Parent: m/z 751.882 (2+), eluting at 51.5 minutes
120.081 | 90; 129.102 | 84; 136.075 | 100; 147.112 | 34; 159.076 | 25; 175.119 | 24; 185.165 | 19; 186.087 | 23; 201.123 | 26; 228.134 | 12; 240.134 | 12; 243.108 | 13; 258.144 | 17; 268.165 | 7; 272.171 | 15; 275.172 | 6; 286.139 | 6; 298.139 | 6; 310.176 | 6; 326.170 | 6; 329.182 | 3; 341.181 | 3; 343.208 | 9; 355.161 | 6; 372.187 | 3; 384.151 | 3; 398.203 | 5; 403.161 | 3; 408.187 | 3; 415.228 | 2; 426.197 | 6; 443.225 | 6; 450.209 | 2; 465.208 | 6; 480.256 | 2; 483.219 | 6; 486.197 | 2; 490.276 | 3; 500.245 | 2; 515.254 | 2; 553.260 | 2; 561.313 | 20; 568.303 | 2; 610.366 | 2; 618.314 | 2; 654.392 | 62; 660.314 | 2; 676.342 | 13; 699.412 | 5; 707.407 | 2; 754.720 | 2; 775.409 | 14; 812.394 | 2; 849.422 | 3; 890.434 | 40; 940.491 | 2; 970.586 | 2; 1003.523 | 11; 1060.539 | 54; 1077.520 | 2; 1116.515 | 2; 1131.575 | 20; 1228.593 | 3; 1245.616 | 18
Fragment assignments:
y1 +R	175.12
y2 +P	272.17
y3 +A	343.21
y4 +F	490.28
y5 +A	561.31
y6 +D	676.34
y7 +V	775.41
y8 +D	890.43
y9 +I	1003.52
y10 +G	1060.54
y11 +A	1131.58
y12 +N	1245.62
b2 +TG	159.08
b3 +V	258.14
b4 +N	372.19
b5 +A	443.23
b6 +G	500.25
y12-NH3	1228.59
b3-H2O	240.13
b4-NH3	355.16
b5-NH3	426.20
b6-NH3	483.22
a5	415.23
internal NA	186.09
internal NAG	243.11
internal GID	286.14
imm(F)	120.08
Peptide candidates:
1. TGVNAGIDVDAFAPR	0.99
Chemical formula: C65H103N19O22 | Calculated monoisotopic mass: 1501.7525 Da | Matched intensity: 51% | Bonds covered: 13 of 14 | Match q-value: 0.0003 | Precursor neutral mass: 1501.749 Da | Stretches of unproven order: T1-G2

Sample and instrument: enzyme=trypsin. The spectra were recorded on Q Exactive HF.